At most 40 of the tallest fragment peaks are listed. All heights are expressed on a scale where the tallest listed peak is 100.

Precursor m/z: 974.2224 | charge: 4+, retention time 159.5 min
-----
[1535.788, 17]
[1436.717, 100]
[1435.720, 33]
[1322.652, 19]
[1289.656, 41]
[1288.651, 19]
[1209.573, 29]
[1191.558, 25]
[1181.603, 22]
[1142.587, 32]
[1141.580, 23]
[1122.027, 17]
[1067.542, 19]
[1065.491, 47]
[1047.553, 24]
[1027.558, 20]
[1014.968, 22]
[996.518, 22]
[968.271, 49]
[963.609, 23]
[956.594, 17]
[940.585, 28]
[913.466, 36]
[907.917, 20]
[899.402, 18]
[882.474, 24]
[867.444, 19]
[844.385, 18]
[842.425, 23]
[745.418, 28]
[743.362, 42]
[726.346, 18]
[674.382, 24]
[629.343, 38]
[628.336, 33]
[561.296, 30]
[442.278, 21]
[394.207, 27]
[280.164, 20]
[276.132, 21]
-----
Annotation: 561.296 is y5; 674.382 is y6; 745.418 is y7; 882.474 is y8; 996.518 is y9; 1067.542 is y10; 1181.603 is y11; 907.917 is y16^2+; 1014.968 is y18^2+; 1065.491 is y19^2+; 1122.027 is y20^2+; 1209.573 is b11; 1322.652 is b12; 726.346 is b13^2+; 899.402 is y16-NH3^2+; 1191.558 is b11-H2O
Best hit: EIGEATEHLTQLEAELTDVQDENFNANHALSGLER (prob. 90%)
Monoisotopic mass: 3892.8351 Da
Precursor error: +6.5 ppm
Explained intensity: 35%
Bond coverage: 14 of 34
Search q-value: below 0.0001
Species: Macaca mulatta
Neutral mass: 3892.860 Da
Stretches of unproven order: E1-Q11, A14-E15, D18-V19, Q20-F24, S31-R35
Likely also present: VNPTVFFDIAVDGEPLGR (2+), giving 442.278 is y4; 628.336 is y6; 743.362 is y7; 913.466 is y9; 1141.580 is y11; 1288.651 is y12; 1435.720 is y13

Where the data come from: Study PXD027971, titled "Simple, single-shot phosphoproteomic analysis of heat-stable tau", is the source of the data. Organisms in this study: Macaca mulatta and Rattus norvegicus. Proteins were subjected to digestion with trypsin. MS used: Q Exactive.